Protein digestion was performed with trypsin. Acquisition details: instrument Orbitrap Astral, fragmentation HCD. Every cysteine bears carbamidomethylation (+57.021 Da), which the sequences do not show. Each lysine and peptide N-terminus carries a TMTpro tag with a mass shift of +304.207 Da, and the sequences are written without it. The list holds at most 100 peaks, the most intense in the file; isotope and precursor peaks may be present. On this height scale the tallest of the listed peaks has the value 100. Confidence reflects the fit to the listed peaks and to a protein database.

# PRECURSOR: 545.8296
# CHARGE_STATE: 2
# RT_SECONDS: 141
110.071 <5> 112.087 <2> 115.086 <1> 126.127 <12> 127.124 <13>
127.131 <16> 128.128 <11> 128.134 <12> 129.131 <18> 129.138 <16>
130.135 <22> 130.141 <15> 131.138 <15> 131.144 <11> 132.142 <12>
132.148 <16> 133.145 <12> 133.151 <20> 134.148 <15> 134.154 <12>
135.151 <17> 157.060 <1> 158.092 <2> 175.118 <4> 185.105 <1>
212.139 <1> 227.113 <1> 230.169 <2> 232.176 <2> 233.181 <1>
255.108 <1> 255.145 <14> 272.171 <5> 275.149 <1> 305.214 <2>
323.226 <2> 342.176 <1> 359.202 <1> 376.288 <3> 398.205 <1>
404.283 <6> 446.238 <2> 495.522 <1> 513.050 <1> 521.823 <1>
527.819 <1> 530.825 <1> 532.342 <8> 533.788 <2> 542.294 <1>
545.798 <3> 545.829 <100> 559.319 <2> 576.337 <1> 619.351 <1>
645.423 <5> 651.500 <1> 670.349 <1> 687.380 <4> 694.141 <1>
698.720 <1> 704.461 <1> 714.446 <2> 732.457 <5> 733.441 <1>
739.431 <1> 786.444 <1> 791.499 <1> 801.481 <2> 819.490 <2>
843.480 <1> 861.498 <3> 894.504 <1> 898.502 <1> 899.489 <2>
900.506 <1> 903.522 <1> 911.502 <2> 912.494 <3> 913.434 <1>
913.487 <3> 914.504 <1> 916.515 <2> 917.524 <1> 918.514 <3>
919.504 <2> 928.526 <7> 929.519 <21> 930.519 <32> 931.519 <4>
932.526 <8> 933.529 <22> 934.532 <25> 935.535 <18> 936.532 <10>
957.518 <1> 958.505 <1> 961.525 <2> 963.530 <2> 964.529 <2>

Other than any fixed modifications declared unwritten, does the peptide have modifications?
No.

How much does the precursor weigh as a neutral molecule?
Neutral mass = 2 × (m/z − 1.00728) = 1089.645 Da.

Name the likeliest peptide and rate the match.
VQLSSPR [very high, 99%]

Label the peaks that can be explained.
112.087: Imm-R-NH3, 126.127: reporter, 127.124: reporter, 127.131: reporter, 128.128: reporter, 128.134: reporter, 129.131: reporter, 129.138: reporter, 130.135: reporter, 130.141: reporter, 131.138: reporter, 131.144: reporter, 132.142: reporter, 132.148: reporter, 133.145: reporter, 133.151: reporter, 134.148: reporter, 134.154: reporter, 135.151: reporter, 158.092: y1-NH3, 175.118: y1, 255.145: y2-NH3, 272.171: y2, 305.214: intact tag, 342.176: y3-NH3, 359.202: y3, 376.288: a1, 404.283: b1, 446.238: y4, 532.342: b2, 542.294: y5-NH3, 545.829: precursor++, 559.319: y5, 645.423: b3, 670.349: y6-NH3, 687.380: y6, 704.461: a4, 714.446: b4-H2O, 732.457: b4, 791.499: a5, 801.481: b5-H2O, 819.490: b5

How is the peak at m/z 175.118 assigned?
At m/z 175.118 the ion is y1, which denotes the last residue (R), charge 1+.